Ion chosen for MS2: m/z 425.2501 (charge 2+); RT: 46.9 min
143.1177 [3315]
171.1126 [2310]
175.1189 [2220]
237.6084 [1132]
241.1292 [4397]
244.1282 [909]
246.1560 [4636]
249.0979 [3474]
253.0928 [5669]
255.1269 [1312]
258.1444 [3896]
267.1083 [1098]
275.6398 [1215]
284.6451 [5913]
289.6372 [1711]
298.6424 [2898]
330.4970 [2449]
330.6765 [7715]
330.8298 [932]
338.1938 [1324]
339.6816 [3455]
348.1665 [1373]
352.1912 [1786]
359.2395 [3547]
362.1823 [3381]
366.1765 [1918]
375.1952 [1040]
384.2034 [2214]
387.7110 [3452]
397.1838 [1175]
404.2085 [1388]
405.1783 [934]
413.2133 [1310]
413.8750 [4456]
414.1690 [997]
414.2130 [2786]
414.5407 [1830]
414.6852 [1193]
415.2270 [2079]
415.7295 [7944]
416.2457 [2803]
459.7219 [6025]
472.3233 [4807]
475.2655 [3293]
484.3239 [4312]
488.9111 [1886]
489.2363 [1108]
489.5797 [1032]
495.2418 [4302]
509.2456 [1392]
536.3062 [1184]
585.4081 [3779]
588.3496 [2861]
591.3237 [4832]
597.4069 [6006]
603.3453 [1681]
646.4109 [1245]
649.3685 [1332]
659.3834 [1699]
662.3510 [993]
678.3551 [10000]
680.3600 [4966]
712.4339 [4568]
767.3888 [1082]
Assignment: HDLPVIR (confidence 85%); or something unlisted (confidence 15%)
Elemental formula: C38H64N12O10
Monoisotopic mass: 848.4868 Da
Precursor error: -1.4 ppm
Intensity explained: 16%
Backbone bonds with an ion: 4 of 6
Measured neutral mass: 848.486 Da
Fragment ions: 175.1189 is y1; 253.0928 is b2; 338.1938 is b6(2+); 348.1665 is b3-18; 366.1765 is b3; 416.2457 is p-18(2+); 484.3239 is y4; 597.4069 is y5; 712.4339 is y6

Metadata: Chemoautotrophic acid mine drainage biofilms grown in laboratory bioreactors with (15NH4)2SO4 as nitrogen source; whole-cell protein extract digested and analysed by LC-MS/MS on an LTQ Orbitrap Velos with Orbitrap MS2. Conditions of this sample: organism: acid mine drainage microbial community; material: biofilm; time: time point 0; setting: laboratory bioreactor, 40 °C, aerobic. The peptides come from proteins digested with trypsin. Acquisition: CID on LTQ Orbitrap Velos.